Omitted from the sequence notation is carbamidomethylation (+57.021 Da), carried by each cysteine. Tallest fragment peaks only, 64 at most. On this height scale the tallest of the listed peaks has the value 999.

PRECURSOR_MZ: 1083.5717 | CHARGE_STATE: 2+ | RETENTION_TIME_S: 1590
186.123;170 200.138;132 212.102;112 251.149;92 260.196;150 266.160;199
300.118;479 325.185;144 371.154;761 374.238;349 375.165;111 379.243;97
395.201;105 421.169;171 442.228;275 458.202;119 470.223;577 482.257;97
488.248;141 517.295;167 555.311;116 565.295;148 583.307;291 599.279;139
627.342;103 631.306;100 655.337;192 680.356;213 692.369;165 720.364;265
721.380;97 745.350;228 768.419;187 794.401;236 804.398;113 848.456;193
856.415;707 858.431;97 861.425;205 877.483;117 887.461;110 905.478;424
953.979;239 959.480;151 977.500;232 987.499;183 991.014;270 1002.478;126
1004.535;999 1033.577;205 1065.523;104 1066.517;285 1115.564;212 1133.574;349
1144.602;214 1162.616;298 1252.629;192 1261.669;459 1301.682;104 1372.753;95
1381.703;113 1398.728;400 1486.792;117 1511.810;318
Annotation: 1004.535 = y8; 371.154 = internal PSDA; 470.223 = internal PSDAV; 300.118 = internal PSD; 1261.669 = y10; 905.478 = b9; 1398.728 = y11; 1133.574 = y9; 374.238 = y3; 1511.810 = y12; 1162.616 = b11; 583.307 = internal PSDAVL; 991.014 = y17^2; 953.979 = b17^2; 794.401 = y6; 745.350 = internal PLNYE[Methyl]N; 1144.602 = b11-18; 680.356 = y5; 1115.564 = y9-18; 1033.577 = b10; 266.160 = internal HK; 655.337 = b7; 768.419 = b8; 987.499 = y8-17; 421.169 = internal NYE[Methyl]; 186.123 = b2; 517.295 = y4; 260.196 = y2; 325.185 = internal PLN; 488.248 = internal PLNY; 877.483 = a9; 1486.792 = b14; 1381.703 = y11-17; 887.461 = b9-18; 395.201 = internal HKE; 627.342 = a7; 631.306 = internal PLNYE[Methyl]; 379.243 = internal LHK; 1372.753 = b13; 251.149 = internal LH
Potential peptides: {"GKPSDAVLHKEPLNYE[Methyl]NIK": "fairly confident"}
Modifications: methylation on E16 | Molecular formula: C97H156N26O30 | Calculated mass: 2165.1481 Da | Precursor error: -8.9 ppm | Protein: succinate dehydrogenase (Fjoh_0676, A5FM52) | Organism: Flavobacterium johnsoniae | Stretches of unproven order: G1-K2, P3-V7, P12-L13, I18-K19

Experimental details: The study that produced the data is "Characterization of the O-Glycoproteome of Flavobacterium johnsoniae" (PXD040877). The sample material stems from Flavobacterium johnsoniae UW101. Recorded for this sample: strain: UW101; material: soluble fraction; extract: SDS-PAGE gel bands, trypsin digest. The protein sample was treated with trypsin for digestion. Measurements were performed with Orbitrap Fusion Lumos as the instrument.